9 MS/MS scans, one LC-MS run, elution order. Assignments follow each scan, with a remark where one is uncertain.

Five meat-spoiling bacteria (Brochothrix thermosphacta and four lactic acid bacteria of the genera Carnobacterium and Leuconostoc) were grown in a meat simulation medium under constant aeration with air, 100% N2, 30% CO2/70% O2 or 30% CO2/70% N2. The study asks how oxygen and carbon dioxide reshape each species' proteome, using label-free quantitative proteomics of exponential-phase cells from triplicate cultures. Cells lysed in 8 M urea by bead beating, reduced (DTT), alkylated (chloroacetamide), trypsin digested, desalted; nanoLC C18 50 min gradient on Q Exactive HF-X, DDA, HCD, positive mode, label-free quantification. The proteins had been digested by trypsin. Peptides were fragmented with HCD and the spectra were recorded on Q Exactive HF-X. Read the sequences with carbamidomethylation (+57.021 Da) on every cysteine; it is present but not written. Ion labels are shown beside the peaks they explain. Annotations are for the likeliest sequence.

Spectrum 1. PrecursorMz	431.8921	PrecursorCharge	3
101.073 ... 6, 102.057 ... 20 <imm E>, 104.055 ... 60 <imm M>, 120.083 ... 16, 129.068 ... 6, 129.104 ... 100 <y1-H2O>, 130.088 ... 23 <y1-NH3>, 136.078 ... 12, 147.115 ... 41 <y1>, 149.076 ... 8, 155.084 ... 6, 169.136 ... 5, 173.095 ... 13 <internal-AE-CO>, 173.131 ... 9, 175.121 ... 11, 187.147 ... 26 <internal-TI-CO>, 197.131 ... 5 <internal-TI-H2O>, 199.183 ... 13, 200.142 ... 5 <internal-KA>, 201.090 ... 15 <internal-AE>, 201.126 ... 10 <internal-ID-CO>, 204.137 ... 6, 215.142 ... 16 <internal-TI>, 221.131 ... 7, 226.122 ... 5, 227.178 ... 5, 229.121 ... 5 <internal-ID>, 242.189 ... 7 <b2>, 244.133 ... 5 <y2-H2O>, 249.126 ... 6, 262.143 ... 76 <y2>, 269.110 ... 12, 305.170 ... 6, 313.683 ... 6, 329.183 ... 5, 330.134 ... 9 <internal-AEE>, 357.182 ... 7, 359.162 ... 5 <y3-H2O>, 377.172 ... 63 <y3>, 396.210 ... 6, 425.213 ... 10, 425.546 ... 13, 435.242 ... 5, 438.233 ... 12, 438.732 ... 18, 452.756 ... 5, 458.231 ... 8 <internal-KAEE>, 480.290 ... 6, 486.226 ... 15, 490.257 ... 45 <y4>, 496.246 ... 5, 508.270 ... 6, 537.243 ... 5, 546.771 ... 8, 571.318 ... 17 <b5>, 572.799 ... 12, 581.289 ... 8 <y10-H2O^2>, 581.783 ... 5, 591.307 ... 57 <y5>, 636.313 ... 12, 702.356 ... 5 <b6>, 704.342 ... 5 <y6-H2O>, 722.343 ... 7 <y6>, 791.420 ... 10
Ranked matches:
  IKAEEMTIDDK as its M+1 isotope | firm, 99%
Chemical formula: C54H93N13O21S
Calculated monoisotopic mass: 1291.6330 Da
Share of listed intensity explained: 68%
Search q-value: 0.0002

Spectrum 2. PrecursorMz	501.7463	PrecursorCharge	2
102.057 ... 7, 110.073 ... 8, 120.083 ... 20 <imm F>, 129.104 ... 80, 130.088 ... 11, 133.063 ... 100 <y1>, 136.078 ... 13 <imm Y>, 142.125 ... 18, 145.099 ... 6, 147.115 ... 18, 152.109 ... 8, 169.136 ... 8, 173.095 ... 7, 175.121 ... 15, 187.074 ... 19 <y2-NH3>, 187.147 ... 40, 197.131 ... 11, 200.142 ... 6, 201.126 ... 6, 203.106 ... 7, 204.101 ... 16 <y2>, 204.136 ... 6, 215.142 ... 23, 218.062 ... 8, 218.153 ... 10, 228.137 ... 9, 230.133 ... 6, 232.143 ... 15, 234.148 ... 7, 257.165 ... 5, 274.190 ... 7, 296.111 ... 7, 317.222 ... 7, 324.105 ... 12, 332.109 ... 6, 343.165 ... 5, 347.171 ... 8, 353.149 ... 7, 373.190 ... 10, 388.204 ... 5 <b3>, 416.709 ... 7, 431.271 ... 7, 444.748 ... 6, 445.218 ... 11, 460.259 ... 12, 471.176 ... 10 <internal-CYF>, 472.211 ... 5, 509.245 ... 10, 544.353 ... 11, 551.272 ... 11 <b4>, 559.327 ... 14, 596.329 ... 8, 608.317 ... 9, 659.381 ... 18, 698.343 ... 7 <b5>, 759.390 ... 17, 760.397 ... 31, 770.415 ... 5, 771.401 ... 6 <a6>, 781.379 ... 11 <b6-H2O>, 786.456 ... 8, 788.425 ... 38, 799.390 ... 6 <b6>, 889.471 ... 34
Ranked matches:
  KVCYFTAN | firm, 98%
Chemical formula: C45H67N11O13S
Calculated monoisotopic mass: 1001.4641 Da
Share of listed intensity explained: 25%
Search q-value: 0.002
Specificity: one end was not made by the enzyme

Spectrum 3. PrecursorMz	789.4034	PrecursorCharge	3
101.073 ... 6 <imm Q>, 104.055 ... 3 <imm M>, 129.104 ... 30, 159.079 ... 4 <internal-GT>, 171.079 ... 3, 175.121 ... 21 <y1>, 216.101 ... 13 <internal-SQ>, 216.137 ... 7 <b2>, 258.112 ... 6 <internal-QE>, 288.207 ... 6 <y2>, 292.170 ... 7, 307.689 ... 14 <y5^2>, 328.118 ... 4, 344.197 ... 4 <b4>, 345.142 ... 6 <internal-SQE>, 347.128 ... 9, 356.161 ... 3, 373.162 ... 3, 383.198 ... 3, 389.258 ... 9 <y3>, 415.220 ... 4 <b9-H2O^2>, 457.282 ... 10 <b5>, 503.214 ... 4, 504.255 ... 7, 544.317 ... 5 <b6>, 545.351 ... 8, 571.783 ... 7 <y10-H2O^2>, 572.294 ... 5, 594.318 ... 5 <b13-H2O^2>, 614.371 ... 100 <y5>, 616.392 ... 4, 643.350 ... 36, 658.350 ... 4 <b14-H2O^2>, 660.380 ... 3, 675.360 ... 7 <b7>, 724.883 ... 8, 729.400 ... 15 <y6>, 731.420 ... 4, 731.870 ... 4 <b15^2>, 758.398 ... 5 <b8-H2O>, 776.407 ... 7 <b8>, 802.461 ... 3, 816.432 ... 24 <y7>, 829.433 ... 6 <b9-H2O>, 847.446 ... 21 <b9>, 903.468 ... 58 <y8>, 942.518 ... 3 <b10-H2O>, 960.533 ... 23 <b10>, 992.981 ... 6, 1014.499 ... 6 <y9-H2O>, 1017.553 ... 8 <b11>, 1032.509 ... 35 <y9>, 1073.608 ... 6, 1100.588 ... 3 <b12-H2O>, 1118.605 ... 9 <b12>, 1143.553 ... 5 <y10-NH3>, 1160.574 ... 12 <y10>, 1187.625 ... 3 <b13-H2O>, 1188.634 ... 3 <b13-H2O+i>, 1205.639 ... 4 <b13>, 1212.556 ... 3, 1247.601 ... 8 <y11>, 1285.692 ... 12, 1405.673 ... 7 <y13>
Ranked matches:
  SKGALSMTAIGTSQESSDPQTIR as its M+1 isotope | firm, 99%
Chemical formula: C96H165N29O38S
Calculated monoisotopic mass: 2364.1591 Da
Share of listed intensity explained: 75%
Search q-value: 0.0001

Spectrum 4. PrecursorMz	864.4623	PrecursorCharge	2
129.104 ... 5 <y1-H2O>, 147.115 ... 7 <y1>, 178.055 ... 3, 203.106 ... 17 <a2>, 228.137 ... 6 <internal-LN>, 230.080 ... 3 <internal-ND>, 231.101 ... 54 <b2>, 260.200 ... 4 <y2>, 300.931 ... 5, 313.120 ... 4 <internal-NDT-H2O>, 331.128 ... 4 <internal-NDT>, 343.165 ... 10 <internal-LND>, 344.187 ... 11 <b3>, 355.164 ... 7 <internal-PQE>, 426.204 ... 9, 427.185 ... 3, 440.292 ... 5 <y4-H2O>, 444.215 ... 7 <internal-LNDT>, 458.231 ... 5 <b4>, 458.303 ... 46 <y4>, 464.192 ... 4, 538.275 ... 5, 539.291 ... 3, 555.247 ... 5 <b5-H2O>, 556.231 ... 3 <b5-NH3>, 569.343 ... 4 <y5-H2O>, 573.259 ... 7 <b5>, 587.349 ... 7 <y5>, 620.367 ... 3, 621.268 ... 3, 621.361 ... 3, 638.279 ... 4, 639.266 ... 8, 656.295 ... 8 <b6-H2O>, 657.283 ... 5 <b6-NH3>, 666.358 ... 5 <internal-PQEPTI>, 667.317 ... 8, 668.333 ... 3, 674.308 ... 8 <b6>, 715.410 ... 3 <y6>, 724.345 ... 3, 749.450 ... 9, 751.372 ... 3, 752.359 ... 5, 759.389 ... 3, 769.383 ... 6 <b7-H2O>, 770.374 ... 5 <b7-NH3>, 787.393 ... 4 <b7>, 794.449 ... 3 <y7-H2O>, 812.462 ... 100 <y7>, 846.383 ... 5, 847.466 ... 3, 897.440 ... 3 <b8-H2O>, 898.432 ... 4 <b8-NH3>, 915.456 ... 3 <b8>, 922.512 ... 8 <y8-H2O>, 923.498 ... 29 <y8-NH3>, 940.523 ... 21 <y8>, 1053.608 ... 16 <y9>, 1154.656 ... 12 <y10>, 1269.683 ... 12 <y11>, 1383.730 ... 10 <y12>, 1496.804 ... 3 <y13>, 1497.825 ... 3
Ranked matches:
  TELNDTIQPQEPTIK as its M+1 isotope | firm, 99%
Chemical formula: C74H123N19O28
Calculated monoisotopic mass: 1725.8785 Da
Share of listed intensity explained: 84%
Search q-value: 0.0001

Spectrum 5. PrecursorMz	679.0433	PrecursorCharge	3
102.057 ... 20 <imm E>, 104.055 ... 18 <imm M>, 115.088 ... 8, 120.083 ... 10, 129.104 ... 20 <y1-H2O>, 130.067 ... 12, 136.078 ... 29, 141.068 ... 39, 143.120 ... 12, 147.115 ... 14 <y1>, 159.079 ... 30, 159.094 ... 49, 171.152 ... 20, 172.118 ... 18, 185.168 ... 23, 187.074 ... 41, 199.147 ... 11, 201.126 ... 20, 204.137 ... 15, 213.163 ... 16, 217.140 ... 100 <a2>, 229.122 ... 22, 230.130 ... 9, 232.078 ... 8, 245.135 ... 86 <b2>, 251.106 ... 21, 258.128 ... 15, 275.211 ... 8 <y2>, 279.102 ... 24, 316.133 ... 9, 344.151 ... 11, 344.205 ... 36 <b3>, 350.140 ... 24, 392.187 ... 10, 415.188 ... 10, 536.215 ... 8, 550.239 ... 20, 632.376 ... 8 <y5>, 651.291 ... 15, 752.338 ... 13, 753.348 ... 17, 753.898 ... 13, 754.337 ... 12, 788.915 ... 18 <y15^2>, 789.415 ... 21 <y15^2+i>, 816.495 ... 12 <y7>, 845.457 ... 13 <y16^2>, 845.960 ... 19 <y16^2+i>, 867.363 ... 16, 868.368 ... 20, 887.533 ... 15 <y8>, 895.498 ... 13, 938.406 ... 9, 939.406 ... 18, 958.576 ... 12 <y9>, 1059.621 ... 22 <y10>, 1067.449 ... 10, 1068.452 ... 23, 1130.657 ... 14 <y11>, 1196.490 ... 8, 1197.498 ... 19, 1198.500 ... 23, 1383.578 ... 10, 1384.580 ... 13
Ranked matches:
  MLVIACNTATAAALEDIKK as its M+2 isotope | firm, 98%
Chemical formula: C87H153N23O28S2
Calculated monoisotopic mass: 2032.0697 Da
Share of listed intensity explained: 36%
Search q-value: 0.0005

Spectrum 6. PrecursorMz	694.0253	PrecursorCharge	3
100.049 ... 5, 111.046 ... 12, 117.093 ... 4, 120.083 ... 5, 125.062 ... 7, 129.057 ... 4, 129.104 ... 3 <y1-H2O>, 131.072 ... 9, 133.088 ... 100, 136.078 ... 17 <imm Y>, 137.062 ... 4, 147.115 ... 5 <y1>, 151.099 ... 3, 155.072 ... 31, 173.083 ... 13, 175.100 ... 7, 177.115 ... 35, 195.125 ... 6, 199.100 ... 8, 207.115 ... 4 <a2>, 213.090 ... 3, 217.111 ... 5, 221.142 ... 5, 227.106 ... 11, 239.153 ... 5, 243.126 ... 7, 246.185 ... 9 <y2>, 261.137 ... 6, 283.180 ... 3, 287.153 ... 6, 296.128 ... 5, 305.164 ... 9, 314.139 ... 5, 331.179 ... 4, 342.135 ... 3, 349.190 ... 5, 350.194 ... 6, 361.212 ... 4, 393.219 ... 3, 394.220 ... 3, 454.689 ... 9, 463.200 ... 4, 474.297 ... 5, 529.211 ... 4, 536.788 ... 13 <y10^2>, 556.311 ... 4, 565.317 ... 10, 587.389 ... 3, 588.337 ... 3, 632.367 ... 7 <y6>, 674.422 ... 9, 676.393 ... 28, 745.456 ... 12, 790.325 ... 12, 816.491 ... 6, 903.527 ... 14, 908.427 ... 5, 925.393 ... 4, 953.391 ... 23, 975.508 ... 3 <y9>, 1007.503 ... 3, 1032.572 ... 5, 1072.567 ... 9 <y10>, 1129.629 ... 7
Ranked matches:
  AYM[Oxidation]DKGNLVPDEVTN[Deamidated]GIVK | tentative, 40%

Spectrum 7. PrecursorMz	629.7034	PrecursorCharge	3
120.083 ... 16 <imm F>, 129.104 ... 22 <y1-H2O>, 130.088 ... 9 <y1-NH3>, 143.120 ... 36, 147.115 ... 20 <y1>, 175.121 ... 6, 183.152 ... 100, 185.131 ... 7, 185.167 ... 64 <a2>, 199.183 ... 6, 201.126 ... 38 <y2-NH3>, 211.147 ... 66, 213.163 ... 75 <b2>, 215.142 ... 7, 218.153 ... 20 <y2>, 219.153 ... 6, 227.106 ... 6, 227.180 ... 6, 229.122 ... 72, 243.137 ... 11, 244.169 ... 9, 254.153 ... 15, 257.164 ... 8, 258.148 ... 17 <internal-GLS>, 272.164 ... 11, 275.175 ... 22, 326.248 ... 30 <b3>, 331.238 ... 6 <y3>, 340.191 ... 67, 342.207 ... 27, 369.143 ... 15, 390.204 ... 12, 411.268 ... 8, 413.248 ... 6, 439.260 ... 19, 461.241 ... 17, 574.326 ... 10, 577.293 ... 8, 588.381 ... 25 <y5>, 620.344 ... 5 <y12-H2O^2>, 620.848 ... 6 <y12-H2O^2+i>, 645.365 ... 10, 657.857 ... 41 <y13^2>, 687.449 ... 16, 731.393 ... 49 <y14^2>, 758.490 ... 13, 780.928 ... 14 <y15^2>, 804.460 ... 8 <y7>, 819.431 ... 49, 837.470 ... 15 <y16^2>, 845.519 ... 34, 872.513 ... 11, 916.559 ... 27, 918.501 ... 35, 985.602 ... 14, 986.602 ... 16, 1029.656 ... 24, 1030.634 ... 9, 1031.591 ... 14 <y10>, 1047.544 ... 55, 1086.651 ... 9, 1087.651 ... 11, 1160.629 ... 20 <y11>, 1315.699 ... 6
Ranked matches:
  VLLVFGPEGGLSEKEIAK as its M+1 isotope | firm, 99%
Chemical formula: C87H144N20O26
Calculated monoisotopic mass: 1885.0561 Da
Share of listed intensity explained: 36%
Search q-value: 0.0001

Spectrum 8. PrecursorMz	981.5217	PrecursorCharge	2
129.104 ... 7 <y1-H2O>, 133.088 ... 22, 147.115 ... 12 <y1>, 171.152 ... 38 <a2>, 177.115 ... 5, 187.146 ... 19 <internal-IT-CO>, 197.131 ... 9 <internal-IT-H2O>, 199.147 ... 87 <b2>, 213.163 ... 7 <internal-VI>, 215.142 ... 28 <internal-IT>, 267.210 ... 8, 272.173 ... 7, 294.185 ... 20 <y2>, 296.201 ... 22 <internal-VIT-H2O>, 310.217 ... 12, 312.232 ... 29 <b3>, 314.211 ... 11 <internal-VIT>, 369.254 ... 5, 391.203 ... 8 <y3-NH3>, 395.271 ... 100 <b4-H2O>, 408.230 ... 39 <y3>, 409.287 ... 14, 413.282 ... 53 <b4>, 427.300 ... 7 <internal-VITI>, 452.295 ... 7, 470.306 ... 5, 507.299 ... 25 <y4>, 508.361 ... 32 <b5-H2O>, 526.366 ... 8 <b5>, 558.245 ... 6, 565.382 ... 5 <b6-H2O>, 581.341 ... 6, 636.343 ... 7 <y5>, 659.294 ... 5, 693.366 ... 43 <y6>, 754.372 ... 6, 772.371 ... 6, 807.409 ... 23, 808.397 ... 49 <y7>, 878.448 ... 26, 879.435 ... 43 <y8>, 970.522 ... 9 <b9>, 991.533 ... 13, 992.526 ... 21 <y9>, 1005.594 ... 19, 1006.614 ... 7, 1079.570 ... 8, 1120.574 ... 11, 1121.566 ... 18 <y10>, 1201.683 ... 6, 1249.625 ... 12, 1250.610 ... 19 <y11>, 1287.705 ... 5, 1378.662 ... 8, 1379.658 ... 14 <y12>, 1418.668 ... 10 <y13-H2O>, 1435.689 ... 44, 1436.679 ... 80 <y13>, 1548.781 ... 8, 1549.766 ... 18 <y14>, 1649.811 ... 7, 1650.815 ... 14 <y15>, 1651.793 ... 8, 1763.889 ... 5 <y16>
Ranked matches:
  VVITIGEEELAN[Deamidated]GEVNFK | firm, 98%
Chemical formula: C87H140N20O31
Calculated monoisotopic mass: 1960.9993 Da
Share of listed intensity explained: 74%
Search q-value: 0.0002

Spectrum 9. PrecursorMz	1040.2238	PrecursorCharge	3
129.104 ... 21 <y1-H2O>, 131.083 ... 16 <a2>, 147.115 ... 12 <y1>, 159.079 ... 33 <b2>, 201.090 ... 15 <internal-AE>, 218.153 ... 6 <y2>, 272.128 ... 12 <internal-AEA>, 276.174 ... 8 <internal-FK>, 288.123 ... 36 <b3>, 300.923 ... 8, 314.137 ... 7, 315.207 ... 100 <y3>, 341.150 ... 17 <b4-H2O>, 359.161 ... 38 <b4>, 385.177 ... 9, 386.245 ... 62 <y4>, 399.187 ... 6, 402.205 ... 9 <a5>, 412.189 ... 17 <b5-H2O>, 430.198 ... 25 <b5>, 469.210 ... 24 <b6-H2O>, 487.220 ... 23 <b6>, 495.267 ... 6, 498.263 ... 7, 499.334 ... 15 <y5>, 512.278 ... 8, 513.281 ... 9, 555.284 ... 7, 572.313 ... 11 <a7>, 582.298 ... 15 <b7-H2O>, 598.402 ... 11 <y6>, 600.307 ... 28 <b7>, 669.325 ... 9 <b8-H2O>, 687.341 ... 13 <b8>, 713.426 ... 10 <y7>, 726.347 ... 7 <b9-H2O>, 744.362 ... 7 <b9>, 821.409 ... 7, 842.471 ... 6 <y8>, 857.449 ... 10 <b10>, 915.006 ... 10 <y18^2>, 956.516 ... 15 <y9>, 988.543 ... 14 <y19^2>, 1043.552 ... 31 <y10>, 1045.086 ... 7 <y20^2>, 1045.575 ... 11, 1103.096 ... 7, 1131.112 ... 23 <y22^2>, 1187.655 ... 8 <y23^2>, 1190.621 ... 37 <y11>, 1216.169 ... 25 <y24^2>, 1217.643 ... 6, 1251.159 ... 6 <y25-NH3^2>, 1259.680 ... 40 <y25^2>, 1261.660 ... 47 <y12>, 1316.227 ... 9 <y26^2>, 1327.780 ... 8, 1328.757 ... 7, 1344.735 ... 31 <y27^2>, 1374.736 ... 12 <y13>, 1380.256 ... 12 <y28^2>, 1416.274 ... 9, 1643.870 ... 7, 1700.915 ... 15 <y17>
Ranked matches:
  SAEAAGLSGLGDIFKGPTAIAFSNEDVIAPAK as its M+1 isotope | firm, 99%
Chemical formula: C139H221N35O46
Calculated monoisotopic mass: 3116.6030 Da
Share of listed intensity explained: 88%
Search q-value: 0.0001